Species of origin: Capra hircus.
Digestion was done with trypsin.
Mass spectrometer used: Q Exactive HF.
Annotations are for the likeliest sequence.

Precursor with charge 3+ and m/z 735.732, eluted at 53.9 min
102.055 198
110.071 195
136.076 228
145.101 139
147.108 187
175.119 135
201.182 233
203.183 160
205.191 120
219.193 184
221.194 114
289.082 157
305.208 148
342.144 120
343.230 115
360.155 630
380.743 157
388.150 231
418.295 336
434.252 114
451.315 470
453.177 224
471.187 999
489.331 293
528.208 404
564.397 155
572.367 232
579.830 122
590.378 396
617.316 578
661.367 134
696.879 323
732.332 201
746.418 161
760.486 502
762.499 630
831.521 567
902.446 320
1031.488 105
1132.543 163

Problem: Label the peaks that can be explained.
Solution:
102.055	Imm-E
110.071	Imm-H
175.119	y1+
418.295	b1+
489.331	b2+
572.367	b3-H2O+
590.378	b3+
617.316	y5+
732.332	y6+
760.486	b5+
831.521	b6+
902.446	y8+
1031.488	y9+
1132.543	y10+

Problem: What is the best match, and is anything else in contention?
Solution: {"[iTRAQ8plex]-LATLGALETEGIDGHTFR": "confident, 99%"}

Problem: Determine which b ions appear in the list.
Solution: b1, b2, b3, b5 and b6.

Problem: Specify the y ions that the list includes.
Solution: y1, y5, y6, y8, y9 and y10.

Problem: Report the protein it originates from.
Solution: Ectonucleoside triphosphate diphosphohydrolase 5 (ENTPD5, A0A452G9I2), residues 252 to 269.